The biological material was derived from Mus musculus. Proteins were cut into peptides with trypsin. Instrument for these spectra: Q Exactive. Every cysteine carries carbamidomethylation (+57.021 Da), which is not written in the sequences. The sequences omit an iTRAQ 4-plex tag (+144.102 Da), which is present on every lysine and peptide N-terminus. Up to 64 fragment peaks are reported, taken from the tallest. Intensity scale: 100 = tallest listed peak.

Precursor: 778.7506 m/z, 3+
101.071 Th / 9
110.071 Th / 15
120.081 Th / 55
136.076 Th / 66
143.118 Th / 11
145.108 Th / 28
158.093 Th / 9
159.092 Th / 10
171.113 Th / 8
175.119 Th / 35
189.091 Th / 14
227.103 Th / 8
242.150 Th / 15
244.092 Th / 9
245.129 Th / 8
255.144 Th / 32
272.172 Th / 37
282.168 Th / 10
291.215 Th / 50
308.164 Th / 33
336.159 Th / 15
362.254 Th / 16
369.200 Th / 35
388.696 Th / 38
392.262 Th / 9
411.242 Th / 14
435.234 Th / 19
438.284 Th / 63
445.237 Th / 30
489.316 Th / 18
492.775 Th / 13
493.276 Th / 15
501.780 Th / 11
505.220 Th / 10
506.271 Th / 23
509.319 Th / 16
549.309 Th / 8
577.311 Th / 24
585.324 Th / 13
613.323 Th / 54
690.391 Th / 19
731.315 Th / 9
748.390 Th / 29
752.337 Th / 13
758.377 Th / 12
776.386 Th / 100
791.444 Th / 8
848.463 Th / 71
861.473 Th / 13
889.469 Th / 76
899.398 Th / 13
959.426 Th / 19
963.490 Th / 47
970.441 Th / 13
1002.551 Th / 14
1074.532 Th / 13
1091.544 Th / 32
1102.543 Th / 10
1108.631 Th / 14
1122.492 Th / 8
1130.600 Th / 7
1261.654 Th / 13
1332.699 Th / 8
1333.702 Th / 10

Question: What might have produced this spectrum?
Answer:
1) HSPFYLLAGLQDGTLAAYPR, probability 99%

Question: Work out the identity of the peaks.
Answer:
175.12,y1
272.17,y2
435.23,y3
506.27,y4
577.31,y5
690.39,y6
791.44,y7
848.46,y8
963.49,y9
1091.54,y10
1261.65,y12
1332.70,y13
861.47,y16++
282.17,b1
369.20,b2
613.32,b4
776.39,b5
388.70,b5++
889.47,b6
445.24,b6++
1002.55,b7
501.78,b7++
1130.60,b9
158.09,y1-NH3
255.14,y2-NH3
245.13,y4-NH3++
1074.53,y10-NH3
758.38,b5-H2O
492.78,b7-H2O++
585.32,a4
748.39,a5
143.12,GL-CO internal
171.11,GL internal
242.15,LQ internal
244.09,QD internal
101.07,Imm-Q
110.07,Imm-H
120.08,Imm-F
136.08,Imm-Y
145.11,cleaved tag
493.28,b7-H2O++ 13C
1333.70,y13 13C